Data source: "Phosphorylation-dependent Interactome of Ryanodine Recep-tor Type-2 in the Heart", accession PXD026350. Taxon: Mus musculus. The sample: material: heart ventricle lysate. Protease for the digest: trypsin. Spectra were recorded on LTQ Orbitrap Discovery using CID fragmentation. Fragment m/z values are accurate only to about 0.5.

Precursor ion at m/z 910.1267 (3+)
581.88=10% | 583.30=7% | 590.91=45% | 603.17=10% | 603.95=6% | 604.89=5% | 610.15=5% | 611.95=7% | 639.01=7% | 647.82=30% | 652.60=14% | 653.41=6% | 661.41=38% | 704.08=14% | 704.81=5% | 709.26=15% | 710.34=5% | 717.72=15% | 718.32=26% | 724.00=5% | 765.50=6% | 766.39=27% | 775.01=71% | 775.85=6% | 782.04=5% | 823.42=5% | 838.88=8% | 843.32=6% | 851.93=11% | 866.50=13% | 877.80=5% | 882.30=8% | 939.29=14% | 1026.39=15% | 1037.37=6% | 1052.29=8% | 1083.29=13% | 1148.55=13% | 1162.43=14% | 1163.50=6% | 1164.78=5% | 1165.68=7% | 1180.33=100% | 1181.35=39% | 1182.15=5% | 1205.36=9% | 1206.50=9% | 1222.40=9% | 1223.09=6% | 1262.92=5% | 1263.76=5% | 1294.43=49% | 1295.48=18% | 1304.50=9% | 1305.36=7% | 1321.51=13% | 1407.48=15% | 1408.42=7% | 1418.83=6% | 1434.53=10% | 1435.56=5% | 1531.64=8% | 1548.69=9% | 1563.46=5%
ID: QRPGQGLEWIGVINPGSGGTNYNE[+57.0215]K
Probability correct: 0.65
Alternative assignments: QRPGQGLEWIGVINPGSGGTNYNEK[+57.0215] (prob. 0.05)
Same sequence; the site is what is uncertain.
Peak annotations (best match):
- y11, 1180.33
- b14^2, 775.01
- y12, 1294.43
- y11^2, 590.91
- y11 isotope, 1181.35
- b12^2, 661.41
- y12^2, 647.82
- b14-NH3^2 or b14-H2O^2, 766.39
- b13^2, 718.32
- y12 isotope, 1295.48
- y13, 1407.48
- y9, 1026.39
- y11-H2O, 1162.43
- y13^2, 704.08
- y8, 939.29
- y10, 1083.29
- b12, 1321.51
- b16^2, 851.93
- b13, 1434.53
- b11 or y23^2, 1222.40
- b12-NH3, 1304.50
- b14, 1548.69
- b11-NH3, 1205.36
- b9, 1052.29
- y7, 882.30
- b14-NH3, 1531.64
- y16^2, 838.88
- b12-NH3 isotope, 1305.36
- b10^2, 583.30
- y13 isotope, 1408.42
- y11-H2O isotope, 1163.50
- y15, 1563.46
- b13 isotope, 1435.56
- b15^2, 823.42
- y4, 610.15